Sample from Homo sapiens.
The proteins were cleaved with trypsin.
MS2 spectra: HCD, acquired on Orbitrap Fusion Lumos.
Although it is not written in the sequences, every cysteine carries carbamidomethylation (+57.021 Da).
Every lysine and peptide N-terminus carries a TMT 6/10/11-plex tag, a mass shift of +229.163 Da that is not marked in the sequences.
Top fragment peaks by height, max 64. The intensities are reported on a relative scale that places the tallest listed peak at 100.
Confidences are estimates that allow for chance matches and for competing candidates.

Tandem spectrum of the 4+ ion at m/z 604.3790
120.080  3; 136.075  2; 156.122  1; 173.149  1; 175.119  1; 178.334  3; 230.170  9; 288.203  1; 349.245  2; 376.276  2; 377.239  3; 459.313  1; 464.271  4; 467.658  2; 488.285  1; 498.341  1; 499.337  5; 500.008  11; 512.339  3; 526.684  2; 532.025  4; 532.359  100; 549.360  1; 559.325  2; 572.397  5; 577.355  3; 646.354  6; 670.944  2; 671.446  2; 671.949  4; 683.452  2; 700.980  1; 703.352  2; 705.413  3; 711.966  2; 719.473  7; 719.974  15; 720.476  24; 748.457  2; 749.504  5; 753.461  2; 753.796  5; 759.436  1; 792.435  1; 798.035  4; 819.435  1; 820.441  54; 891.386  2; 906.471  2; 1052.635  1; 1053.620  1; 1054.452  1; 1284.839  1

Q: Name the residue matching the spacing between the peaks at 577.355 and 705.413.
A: The interval measures 128.058 and matches glutamine (Q), residue mass 128.059.

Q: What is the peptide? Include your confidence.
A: FSLQDPPNKKPKV - 0.99

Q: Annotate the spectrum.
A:
* 120.08 = imm F
* 230.17 = intact tag
* 349.25 = a1
* 377.24 = b1
* 464.27 = b2
* 467.66 = y6^3
* 500.01 = y7^3
* 532.36 = y8^3
* 549.36 = a3
* 572.40 = y3
* 577.36 = b3
* 700.98 = y6^2
* 705.41 = b4
* 749.50 = y7^2
* 798.04 = y8^2
* 820.44 = b5

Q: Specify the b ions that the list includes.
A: b1, b2, b3, b4 and b5.

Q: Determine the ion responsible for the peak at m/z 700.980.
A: Ion y6^2 is the peak at m/z 700.980: the last 6 residues (NKKPKV), charge 2+.

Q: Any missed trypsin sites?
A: The enzyme failed to cut after K9 and K12, giving a count of 2.

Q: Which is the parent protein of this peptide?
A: UDP-glucose 6-dehydrogenase (UGDH, O60701), residues 482 to 494.